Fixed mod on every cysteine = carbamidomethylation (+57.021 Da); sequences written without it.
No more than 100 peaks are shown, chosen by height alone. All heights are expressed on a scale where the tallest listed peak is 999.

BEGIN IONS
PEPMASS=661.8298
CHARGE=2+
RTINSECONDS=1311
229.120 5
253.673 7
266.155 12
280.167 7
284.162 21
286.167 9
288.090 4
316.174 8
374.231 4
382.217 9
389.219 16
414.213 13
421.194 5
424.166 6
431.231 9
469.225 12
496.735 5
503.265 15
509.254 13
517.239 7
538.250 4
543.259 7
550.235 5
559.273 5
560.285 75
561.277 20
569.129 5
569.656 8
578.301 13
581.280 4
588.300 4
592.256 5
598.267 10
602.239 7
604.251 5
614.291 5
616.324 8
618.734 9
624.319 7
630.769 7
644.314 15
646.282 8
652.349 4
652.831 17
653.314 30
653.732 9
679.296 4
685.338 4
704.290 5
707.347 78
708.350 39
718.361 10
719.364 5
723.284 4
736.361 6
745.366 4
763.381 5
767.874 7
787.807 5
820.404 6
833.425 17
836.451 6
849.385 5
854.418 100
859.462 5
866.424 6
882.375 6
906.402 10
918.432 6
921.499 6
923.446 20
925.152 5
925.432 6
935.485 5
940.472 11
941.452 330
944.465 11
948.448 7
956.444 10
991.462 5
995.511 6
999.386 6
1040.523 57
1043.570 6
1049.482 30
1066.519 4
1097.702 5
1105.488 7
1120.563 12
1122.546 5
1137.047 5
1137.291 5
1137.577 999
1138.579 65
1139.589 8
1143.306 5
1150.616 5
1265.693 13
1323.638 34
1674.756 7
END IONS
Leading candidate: GQPVSFFGNGNAK
Probability: 99%
Elemental formula: C59H87N17O18 | Bonds covered: 9 of 12 | Neutral mass: 1321.645 Da | Order not fixed by the main ion series: G1-Q2, N11-K13
Peaks accounted for: 284.16 is internal PVS | 382.22 is b4 | 389.22 is y4 | 431.23 is internal PVSF | 503.27 is y5 | 543.26 is y6-17 | 560.29 is y6 | 578.30 is internal PVSFF | 616.32 is b6 | 624.32 is y12-18(2+) | 652.83 is precursor-18(2+) | 653.31 is precursor-17(2+) | 707.35 is y7 | 708.35 is y7 iso1 | 745.37 is b7-18 | 763.38 is b7 | 820.40 is b8 | 854.42 is y8 | 923.45 is y9-18 | 941.45 is y9 | 991.46 is b10 | 1040.52 is y10 | 1120.56 is y11-17 | 1137.58 is y11 | 1138.58 is y11 iso1 | 1139.59 is y11 iso2

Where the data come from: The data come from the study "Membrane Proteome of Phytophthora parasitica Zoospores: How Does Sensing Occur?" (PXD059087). The sample material stems from Phytophthora nicotianae. Conditions of this sample: material: zoospore flagella membrane fraction; time: zoospore stage; medium: V8 liquid medium, then 2% water agar for 7 days, zoospores released in water; extract: membrane-enriched (Mem-PER), SDS-PAGE gel band in-gel tryptic digest. The digest was prepared with trypsin. Instrument | timsTOF Pro.